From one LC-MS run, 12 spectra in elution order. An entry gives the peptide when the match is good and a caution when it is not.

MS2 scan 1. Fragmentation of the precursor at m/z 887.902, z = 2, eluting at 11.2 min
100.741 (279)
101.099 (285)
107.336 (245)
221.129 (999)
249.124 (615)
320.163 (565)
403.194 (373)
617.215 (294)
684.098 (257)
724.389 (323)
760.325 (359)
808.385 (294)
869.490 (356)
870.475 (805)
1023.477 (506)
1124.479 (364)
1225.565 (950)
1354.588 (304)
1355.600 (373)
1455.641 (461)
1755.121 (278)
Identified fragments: a(2) 221.129 | y(11) 1225.565 | b(2) 249.124 | b(3) 320.163 | y(9) 1023.477 | y(13) 1455.641 | b(4)-H2O 403.194 | y(12) isotope 1355.600 | y(12) 1354.588
Top candidate: TFATETTTNSETNTEK
Confidence: 0.90
Formula: C72H115N19O33
Backbone bonds with an ion: 5 of 15
Organism: Cellulophaga lytica

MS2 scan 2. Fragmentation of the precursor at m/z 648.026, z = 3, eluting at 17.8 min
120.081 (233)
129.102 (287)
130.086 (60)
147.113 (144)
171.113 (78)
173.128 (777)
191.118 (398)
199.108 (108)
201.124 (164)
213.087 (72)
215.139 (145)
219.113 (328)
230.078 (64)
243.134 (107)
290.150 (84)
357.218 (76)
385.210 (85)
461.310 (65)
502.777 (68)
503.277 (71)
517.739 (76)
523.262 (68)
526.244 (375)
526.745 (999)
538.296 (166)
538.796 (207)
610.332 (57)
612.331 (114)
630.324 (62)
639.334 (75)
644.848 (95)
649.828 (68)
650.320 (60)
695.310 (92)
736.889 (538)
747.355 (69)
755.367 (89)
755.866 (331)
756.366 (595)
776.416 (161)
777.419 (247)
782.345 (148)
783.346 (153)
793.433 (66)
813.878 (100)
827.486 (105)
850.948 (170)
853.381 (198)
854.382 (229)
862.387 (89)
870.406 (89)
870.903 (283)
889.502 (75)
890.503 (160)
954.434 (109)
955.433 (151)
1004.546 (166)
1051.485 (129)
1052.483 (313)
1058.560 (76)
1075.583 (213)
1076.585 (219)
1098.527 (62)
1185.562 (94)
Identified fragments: y(15)²⁺ 736.889 | y(1)-H2O 129.102 | y(17)²⁺ 850.948 | y(1) 147.113 | y(13)²⁺ 644.848 | b(3) 357.218 | y(16)²⁺ 793.433 | y(1)-NH3 130.086 | y(18)³⁺ 610.332
Top candidate: IKDIPSPTGSIRGETGSVK
Confidence: 0.90
Formula: C83H144N24O29
Backbone bonds with an ion: 6 of 18
Organism: Cellulophaga lytica
Probably co-isolated: LEPTASGDSFGGR (2+, m/z 647.31): b(2) 243.134 | y(5) 523.262 | y(7) 695.310 | y(8) 782.345 | y(9) 853.381 | y(10) 954.434 | y(11) 1051.485

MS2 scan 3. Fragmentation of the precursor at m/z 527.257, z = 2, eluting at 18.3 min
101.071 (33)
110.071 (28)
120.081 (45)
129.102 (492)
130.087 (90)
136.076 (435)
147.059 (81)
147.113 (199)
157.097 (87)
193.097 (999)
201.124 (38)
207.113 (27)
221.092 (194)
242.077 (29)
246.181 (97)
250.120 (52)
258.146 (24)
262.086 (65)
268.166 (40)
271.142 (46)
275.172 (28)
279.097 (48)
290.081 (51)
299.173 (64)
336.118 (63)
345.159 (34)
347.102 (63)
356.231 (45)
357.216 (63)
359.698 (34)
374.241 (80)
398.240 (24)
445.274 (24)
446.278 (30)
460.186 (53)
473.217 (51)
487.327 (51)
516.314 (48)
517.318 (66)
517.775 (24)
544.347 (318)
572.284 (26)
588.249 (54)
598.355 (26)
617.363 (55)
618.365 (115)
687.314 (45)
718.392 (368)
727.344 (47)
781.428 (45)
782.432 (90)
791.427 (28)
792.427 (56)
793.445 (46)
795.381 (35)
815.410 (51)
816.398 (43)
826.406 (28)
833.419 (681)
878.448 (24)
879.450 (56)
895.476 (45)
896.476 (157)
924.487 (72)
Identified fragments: a(2) 193.097 | y(7) 833.419 | y(1)-H2O 129.102 | imm(Y) 136.076 | y(6) 718.392 | y(5) 544.347 | y(1) 147.113 | b(2) 221.092 | y(2) 246.181 | y(1)-NH3 130.087 | y(3) 374.241 | internal DC[+71.0371]-CO 262.086 | internal GLQ 299.173 | y(3)-NH3 357.216 | internal DC[+71.0371]G 347.102 | b(3) 336.118 | internal DC[+71.0371]GL 460.186 | y(7)-H2O 815.410 | y(4) 487.327 | internal C[+71.0371]GLQ 473.217 | internal DC[+71.0371] 290.081 | internal YD 279.097 | y(3)-H2O 356.231 | y(7)-NH3 816.398 | internal C[+71.0371]GL 345.159 | y(6)²⁺ 359.698 | imm(Q) 101.071 | internal GLQV 398.240
Top candidate: GYDC[+71.0371]GLQVK
Confidence: 0.90
Organism: Cellulophaga lytica
Probably co-isolated: GVNYTAGLQK (2+, m/z 525.78): b(2) 157.097 | b(3) 271.142 | y(2) 275.172 | y(4) 445.274 | y(5) 516.314 | y(6) 617.363

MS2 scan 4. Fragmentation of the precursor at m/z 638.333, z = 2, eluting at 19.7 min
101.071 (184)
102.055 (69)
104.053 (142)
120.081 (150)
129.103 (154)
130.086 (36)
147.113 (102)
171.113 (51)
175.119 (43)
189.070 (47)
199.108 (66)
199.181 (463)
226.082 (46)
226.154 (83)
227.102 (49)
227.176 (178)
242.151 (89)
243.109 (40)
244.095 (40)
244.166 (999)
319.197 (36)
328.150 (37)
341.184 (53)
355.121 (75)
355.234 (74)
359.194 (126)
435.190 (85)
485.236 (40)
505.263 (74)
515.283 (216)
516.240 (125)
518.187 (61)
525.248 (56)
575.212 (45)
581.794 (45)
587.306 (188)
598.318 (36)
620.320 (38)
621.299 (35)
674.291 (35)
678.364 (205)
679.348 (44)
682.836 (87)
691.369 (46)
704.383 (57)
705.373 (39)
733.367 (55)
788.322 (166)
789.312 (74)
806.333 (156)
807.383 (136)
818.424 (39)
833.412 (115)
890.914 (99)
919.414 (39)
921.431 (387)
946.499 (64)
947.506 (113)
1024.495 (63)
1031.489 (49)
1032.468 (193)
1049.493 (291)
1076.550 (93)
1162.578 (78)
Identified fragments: y(2) 244.166 | a(2) 199.181 | y(8) 921.431 | y(9) 1049.493 | y(5) 515.283 | y(9)-NH3 1032.468 | imm(Q) 101.071 | b(2) 227.176 | y(1)-H2O 129.103 | y(7) 807.383 | y(3) 359.194 | y(9)-H2O²⁺ 516.240 | y(1) 147.113 | internal LQ 242.151 | internal YGVD 435.190 | y(2)-H2O 226.154 | y(10) 1162.578 | b(3) 355.234 | imm(E) 102.055 | y(9)²⁺ 525.248 | y(3)-H2O 341.184 | y(9)-H2O 1031.489 | internal NE-H2O 226.082 | y(10)²⁺ 581.794 | internal NE 244.095 | internal QN 243.109 | internal LQNE 485.236 | b(5) 598.318 | y(1)-NH3 130.086
Top candidate: ILQNEYGVDPK
Confidence: 0.99
Formula: C57H90N14O19
Backbone bonds with an ion: 9 of 10
Organism: Cellulophaga lytica

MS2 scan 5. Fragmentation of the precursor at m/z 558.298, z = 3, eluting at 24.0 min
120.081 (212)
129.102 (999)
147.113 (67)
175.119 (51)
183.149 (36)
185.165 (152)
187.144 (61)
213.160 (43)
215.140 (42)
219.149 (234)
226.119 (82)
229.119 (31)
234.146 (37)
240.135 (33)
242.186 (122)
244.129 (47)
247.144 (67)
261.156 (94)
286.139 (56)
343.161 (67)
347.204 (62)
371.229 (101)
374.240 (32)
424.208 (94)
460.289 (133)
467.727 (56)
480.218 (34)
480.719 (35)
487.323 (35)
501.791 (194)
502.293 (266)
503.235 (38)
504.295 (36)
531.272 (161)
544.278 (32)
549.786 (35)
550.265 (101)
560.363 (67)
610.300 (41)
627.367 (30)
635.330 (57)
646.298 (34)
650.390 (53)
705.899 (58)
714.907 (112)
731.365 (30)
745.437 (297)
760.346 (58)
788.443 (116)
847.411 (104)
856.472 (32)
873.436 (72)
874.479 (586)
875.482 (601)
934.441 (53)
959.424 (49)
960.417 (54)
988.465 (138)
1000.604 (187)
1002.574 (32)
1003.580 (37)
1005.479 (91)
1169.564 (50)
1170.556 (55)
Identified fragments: y(4) 531.272 | a(2) 185.165 | y(1) 175.119 | y(10) 1169.564 | y(8) 959.424 | b(2) 213.160 | y(8)²⁺ isotope 480.719 | y(8)²⁺ 480.218 | y(5) 646.298
Top candidate: VIYKPLPTDDPMQR
Confidence: 0.90
Formula: C75H121N19O22S
Backbone bonds with an ion: 6 of 13
Organism: Cellulophaga lytica
Probably co-isolated: IKEWVIATR (2+, m/z 558.33): b(2) 242.186 | y(3) 347.204 | b(3) 371.229 | y(4) 460.289 | y(6) 745.437 | y(7) 874.479 | y(8) 1002.574

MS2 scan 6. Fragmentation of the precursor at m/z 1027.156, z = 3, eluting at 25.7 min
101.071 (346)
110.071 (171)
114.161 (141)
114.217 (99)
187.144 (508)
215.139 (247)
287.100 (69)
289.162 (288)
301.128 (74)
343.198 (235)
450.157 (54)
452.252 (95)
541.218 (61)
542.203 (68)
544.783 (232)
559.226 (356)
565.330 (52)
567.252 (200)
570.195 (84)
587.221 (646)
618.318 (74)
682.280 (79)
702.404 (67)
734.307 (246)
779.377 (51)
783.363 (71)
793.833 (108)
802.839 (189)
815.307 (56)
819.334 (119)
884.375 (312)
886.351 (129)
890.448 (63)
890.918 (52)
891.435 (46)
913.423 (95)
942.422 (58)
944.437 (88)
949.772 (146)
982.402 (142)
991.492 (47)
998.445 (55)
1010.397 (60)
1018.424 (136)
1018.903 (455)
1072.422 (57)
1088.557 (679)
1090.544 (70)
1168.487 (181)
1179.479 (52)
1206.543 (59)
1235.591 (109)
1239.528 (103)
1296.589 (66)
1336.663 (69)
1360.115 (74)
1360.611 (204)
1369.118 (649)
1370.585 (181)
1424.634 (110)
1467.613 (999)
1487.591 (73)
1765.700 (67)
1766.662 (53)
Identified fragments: y(10) 1088.557 | y(25)²⁺ 1369.118 | a(2) 187.144 | imm(Q) 101.071 | b(2) 215.139 | b(3) 343.198 | y(10)²⁺ 544.783 | y(25)-NH3²⁺ 1360.611 | imm(H) 110.071 | y(26)-NH3²⁺ 1424.634 | y(4) 452.252 | y(25)-H2O²⁺ 1360.115 | y(11)²⁺ 618.318 | y(14)²⁺ 783.363 | y(12) 1336.663 | y(6) 702.404 | y(8) 890.448 | y(5) 565.330 | y(9) 991.492
Top candidate: TIQPNDDVNKSQSSNDTFPTGMHIAAYK
Confidence: 0.90
Formula: C131H203N37O47S
Backbone bonds with an ion: 11 of 27
Organism: Cellulophaga lytica

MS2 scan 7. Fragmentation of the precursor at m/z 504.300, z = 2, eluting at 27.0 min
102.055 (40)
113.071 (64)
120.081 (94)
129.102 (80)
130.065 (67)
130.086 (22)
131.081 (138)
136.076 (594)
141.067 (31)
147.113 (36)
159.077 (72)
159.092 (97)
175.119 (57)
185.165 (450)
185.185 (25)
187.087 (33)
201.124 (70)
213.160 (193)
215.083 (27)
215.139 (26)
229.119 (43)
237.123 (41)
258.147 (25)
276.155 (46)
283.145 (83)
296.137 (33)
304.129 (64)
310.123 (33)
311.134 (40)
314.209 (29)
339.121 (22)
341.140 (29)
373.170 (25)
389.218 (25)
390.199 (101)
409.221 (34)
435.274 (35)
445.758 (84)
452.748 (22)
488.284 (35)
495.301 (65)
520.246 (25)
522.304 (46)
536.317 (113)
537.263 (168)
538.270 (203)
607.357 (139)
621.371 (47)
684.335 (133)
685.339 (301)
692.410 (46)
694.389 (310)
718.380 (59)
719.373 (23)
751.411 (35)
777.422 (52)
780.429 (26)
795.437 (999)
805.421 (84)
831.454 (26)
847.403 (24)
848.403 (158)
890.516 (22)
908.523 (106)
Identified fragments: y(7) 795.437 | a(2) 185.165 | y(6) 694.389 | b(2) 213.160 | y(5) 607.357 | internal SA-CO 131.081 | y(4) 536.317 | y(8) 908.523 | imm(F) 120.081 | y(8)-H2O²⁺ 445.758 | internal SA 159.077 | y(1) 175.119 | y(7)-H2O 777.422 | y(3) 435.274 | internal SA-H2O 141.067 | b(3) 314.209 | internal LT 215.139 | y(7)-H2O²⁺ 389.218 | y(8)-H2O 890.516
Top candidate: VLTSATFIR
Confidence: 0.99
Formula: C46H78N12O13
Backbone bonds with an ion: 7 of 8
Organism: Cellulophaga lytica

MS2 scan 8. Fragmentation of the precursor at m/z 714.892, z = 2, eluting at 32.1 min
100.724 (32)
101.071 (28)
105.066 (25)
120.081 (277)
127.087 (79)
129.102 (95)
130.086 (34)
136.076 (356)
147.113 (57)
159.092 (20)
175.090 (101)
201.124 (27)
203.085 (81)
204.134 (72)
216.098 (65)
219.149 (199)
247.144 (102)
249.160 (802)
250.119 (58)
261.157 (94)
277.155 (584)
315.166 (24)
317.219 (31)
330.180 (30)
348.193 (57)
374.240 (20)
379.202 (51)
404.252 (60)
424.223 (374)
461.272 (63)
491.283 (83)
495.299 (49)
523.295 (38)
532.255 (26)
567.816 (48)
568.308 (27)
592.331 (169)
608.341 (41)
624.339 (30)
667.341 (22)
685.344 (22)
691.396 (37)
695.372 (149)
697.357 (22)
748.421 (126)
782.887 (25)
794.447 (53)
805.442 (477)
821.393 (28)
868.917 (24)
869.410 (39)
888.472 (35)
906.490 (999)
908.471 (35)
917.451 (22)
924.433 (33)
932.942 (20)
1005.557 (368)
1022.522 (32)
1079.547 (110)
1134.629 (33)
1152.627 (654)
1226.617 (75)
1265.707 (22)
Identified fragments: y(10) 906.490 | a(2) 249.160 | y(12) 1152.627 | b(2) 277.155 | y(9) 805.442 | b(3) 424.223 | y(11) 1005.557 | imm(Y) 136.076 | imm(F) 120.081 | internal FV-CO 219.149 | y(6) 592.331 | y(8) 748.421 | internal FV 247.144 | y(1)-H2O 129.102 | y(5) 491.283 | y(2) 204.134 | internal TGG 216.098 | y(4) 404.252 | y(1) 147.113 | internal FVT 348.193 | a(4) 495.299 | y(12)-H2O²⁺ 567.816 | b(4) 523.295 | y(7) 691.396 | y(10)-H2O 888.472 | y(1)-NH3 130.086 | y(3) 317.219 | b(5) 624.339 | internal FVT-H2O 330.180 | internal VT 201.124 | y(12)-NH3²⁺ 568.308 | internal VTGG 315.166 | y(13) 1265.707
Top candidate: YIFVTGGVTSSLGK
Confidence: 0.99
Formula: C66H105N15O20
Backbone bonds with an ion: 13 of 13
Organism: Cellulophaga lytica
Probably co-isolated: AMFGNNVSFSINK (2+, m/z 714.85): b(2) 203.085 | y(2) 261.157 | y(3) 374.240 | y(4) 461.272 | y(5) 608.341 | y(6) 695.372 | y(9) 1022.522 | y(10) 1079.547 | y(11) 1226.617

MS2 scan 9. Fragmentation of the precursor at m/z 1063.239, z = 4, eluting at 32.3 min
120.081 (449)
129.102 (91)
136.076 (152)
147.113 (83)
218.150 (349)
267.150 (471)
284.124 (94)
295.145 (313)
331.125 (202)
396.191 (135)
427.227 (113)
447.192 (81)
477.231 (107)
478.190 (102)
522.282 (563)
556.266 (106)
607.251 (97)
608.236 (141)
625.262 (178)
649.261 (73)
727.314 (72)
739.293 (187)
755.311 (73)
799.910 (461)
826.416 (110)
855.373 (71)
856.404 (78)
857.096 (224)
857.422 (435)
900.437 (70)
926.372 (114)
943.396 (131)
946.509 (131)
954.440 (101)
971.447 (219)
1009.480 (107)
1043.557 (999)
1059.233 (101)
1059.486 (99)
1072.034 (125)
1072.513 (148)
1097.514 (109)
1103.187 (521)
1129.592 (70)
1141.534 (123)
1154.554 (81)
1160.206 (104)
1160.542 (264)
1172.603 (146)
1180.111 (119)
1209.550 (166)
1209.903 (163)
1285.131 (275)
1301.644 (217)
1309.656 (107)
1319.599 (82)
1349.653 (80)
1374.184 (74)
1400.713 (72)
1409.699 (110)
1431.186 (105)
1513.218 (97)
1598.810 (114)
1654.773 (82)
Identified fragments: y(10) 1043.557 | y(10)²⁺ 522.282 | y(31)³⁺ 1103.187 | a(2) 267.150 | y(15)²⁺ 799.910 | imm(F) 120.081 | y(16)²⁺ 857.422 | y(2) 218.150 | b(2) 295.145 | y(25)²⁺ 1285.131 | y(33)³⁺ isotope 1160.542 | y(25)³⁺ 857.096 | y(12) 1301.644 | internal TND 331.125 | internal PDAYYE 739.293 | b(5) 625.262 | imm(Y) 136.076 | y(11) 1172.603 | b(5)-NH3 608.236 | b(3) 396.191 | y(9) 946.509 | b(8) 943.396 | b(8)-NH3 926.372 | y(15) 1598.810 | y(5) 477.231 | internal PTVEE 556.266 | y(27)²⁺ 1431.186 | y(33)³⁺ 1160.206 | b(5)-H2O 607.251 | internal PDA 284.124 | y(1)-H2O 129.102 | y(1) 147.113 | y(26)²⁺ 1349.653 | b(6)-NH3 755.311 | y(13) 1400.713
Top candidate: FFTNDFGNPDAYYEP[Oxidation]NSKGGAVEDPTVEEPPMKISGDAK
Confidence: 0.90
Formula: C188H273N45O66S
Backbone bonds with an ion: 18 of 38
Organism: Cellulophaga lytica

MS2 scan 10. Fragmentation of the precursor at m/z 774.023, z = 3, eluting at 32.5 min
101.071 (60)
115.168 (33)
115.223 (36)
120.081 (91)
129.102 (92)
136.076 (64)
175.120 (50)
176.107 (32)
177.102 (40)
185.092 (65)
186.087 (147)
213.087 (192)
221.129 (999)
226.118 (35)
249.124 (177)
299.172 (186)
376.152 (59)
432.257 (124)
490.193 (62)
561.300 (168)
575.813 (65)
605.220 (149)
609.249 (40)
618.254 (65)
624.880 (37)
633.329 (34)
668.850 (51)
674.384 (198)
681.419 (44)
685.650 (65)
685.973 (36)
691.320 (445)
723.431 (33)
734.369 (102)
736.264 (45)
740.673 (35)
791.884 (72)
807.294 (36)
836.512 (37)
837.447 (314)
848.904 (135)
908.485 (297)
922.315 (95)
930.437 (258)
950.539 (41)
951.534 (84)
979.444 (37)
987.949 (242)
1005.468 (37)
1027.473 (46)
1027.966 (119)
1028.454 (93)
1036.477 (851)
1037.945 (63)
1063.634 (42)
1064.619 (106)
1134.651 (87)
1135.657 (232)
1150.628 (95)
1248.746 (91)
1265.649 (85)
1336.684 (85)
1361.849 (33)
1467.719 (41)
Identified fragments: a(2) 221.129 | y(18)²⁺ 1036.477 | y(18)³⁺ 691.320 | y(7) 837.447 | y(8) 908.485 | y(16)²⁺ 930.437 | y(17)²⁺ 987.949 | y(6) 674.384 | internal PD 213.087 | b(2) 249.124 | y(5) 561.300 | internal PDYND 605.220 | y(15)²⁺ 848.904 | y(4) 432.257 | y(18)-NH3²⁺ 1027.966 | y(13)²⁺ 734.369 | y(10) 1150.628 | imm(F) 120.081 | y(11) 1265.649 | y(12) 1336.684 | y(14)²⁺ 791.884 | internal PD-CO 185.092 | y(10)²⁺ 575.813 | imm(Y) 136.076 | internal PDYN 490.193 | internal PDY 376.152 | y(12)²⁺ 668.850 | y(1) 175.120 | y(18)-H2O²⁺ 1027.473 | internal PDYNDM 736.264 | y(13) 1467.719 | y(17)-NH3²⁺ 979.444 | y(11)²⁺ 633.329
Top candidate: TFPDYNDMADNKAYLESVAR
Confidence: 0.99
Formula: C101H150N26O35S
Backbone bonds with an ion: 15 of 19
Organism: Cellulophaga lytica

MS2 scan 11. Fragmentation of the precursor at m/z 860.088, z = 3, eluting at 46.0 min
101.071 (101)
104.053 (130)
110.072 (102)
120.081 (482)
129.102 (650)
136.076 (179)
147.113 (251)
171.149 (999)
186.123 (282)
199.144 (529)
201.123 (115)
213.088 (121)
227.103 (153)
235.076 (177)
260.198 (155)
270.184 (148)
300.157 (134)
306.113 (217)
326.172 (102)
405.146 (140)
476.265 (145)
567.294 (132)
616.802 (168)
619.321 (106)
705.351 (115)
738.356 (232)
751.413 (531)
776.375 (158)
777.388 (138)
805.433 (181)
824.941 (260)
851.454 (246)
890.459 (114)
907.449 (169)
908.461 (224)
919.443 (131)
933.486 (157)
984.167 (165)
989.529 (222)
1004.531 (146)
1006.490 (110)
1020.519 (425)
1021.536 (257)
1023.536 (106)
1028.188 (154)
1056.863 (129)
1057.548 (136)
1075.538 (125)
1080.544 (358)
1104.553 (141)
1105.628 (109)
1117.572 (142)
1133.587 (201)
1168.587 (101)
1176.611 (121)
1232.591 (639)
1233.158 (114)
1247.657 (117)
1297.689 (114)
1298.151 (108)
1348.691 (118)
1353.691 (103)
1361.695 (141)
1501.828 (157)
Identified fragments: y(1)-H2O 129.102 | y(12) 1232.591 | a(2) 186.123 | y(1) 147.113 | imm(Y) 136.076 | y(12)²⁺ 616.802 | y(8) 776.375 | imm(M) 104.053 | y(2)-NH3 201.123 | y(7) 705.351 | y(10) 1006.490 | imm(Q) 101.071
Top candidate: NVPQYISMAQLTPEVMAAAEESAK
Confidence: 0.60

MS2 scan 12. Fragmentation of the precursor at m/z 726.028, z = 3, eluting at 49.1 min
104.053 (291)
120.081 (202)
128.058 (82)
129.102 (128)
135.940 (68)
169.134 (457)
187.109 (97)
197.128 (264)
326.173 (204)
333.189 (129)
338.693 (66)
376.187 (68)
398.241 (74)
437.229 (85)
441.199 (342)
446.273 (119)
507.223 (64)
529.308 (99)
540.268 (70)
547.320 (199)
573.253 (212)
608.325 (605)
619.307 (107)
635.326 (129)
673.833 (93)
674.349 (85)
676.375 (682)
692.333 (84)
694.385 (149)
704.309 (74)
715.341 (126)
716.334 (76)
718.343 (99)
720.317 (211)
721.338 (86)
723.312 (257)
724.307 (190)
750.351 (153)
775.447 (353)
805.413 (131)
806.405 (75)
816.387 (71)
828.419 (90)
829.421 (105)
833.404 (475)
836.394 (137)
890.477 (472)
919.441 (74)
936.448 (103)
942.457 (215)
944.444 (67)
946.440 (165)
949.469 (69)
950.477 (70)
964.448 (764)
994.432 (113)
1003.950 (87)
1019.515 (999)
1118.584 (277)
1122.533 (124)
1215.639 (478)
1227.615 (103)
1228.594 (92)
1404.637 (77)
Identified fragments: y(6) 723.312 | b(10) 942.457 | imm(F) 120.081 | y(7) 836.394 | b(7) 715.341 | b(13) 1227.615 | b(8) 828.419 | b(2)-NH3²⁺ 128.058 | b(19)-NH3²⁺ 919.441 | y(8) isotope 950.477 | y(8) 949.469 | y(19)-NH3²⁺ 944.444
Top candidate: DRGEGSLLGGLGDLLDGDNRF
Confidence: 0.90
Formula: C91H146N28O34
Backbone bonds with an ion: 6 of 20
Organism: Cellulophaga lytica

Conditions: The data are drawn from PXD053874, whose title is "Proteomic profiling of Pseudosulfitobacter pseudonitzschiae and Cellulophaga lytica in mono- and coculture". The study's record names Cellulophaga lytica and Pseudosulfitobacter pseudonitzschiae. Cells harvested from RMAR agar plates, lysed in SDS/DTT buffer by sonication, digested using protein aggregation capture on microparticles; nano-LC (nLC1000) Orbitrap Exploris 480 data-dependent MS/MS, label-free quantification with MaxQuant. Sample details: material: cells from agar colonies; medium: RMAR agar (1.2% agar). Protein digestion was performed with trypsin. Instrument = Orbitrap Exploris 480; fragmentation = HCD.